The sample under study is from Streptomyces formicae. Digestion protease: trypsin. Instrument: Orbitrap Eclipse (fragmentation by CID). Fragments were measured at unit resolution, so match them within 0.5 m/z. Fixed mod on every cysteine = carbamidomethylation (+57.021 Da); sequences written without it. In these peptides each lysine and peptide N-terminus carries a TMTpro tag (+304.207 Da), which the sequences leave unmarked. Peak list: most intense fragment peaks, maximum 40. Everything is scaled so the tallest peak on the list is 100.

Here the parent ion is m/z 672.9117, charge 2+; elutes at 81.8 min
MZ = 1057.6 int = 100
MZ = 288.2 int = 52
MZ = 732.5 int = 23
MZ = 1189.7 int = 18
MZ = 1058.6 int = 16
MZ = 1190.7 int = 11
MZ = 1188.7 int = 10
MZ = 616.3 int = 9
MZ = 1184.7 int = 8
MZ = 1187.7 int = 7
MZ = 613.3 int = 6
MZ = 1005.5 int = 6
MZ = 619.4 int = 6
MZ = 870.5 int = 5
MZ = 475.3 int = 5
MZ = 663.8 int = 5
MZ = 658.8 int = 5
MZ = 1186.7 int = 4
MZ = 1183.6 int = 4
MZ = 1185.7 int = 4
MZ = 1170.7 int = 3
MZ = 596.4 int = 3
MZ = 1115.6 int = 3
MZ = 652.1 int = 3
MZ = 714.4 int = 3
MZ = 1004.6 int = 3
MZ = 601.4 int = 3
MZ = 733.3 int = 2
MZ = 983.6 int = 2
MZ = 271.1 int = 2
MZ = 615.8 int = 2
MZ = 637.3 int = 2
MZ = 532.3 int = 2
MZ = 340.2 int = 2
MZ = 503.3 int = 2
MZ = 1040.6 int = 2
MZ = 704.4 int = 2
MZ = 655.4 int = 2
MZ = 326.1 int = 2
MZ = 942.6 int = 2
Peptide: GLGSIPLDLR
Confidence in the match: 0.99
Matched intensity: 68%
Cleavages seen: 8 of 9
Organism: Streptomyces formicae
Neutral mass: 1343.809 Da
Stretches of unproven order: P6-L7
Matched peaks:
* 1057.6 = b8
* 288.2 = y2
* 732.5 = b5
* 1058.6 = b8 isotope
* 613.3 = y5
* 619.4 = b4
* 870.5 = y8
* 475.3 = b2
* 1170.7 = b9
* 596.4 = y5-NH3
* 714.4 = b5-H2O
* 601.4 = b4-H2O
* 733.3 = b5 isotope
* 983.6 = y9
* 271.1 = y2-NH3
* 532.3 = b3
* 1040.6 = b8-NH3
* 942.6 = b7